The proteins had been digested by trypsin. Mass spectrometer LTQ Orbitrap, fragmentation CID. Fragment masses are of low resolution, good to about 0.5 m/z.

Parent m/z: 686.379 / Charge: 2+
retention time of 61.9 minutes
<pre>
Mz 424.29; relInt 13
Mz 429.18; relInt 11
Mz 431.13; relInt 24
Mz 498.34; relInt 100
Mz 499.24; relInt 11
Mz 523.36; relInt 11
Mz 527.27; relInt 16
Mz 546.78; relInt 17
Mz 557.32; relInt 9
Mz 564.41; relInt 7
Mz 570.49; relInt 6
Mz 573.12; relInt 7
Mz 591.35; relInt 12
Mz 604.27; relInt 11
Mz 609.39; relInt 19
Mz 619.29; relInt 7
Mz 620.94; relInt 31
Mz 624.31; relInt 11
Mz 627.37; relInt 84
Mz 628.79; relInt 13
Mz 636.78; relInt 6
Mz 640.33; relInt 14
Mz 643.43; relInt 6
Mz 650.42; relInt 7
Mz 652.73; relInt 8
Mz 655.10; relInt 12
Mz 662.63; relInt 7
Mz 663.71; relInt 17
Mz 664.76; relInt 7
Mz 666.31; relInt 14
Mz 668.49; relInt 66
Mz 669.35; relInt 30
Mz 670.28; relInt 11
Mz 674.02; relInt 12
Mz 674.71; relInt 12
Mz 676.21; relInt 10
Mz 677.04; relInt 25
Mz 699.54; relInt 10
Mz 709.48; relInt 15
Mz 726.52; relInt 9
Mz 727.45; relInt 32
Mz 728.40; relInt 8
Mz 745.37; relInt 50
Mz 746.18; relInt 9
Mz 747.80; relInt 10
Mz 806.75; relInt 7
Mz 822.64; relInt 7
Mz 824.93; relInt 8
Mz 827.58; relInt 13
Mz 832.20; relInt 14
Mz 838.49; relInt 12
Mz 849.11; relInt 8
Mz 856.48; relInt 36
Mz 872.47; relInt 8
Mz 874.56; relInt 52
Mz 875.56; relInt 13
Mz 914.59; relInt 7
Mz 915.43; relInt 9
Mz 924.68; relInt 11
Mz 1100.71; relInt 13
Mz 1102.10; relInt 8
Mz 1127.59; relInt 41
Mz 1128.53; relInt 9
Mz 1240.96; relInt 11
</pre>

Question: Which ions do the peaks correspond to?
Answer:
498.34: y(5)
499.24: y(5) isotope
527.27: b(5)-H2O
609.39: y(6)-H2O
627.37: y(6)
726.52: y(7)
727.45: b(7)-H2O
728.40: b(7)-H2O isotope
745.37: b(7)
746.18: b(7) isotope
827.58: y(8)
856.48: b(8)-H2O
874.56: b(8)
875.56: b(8) isotope
914.59: y(9)
1100.71: y(10)
1127.59: b(11)
1128.53: b(11) isotope

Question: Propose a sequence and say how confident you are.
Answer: GLTWSTVEPGVLI (99%)

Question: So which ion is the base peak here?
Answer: At m/z 498.34: y(5), corresponding to the last 5 residues (PGVLI), charge 1+.

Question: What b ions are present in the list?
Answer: b7, b8 and b11.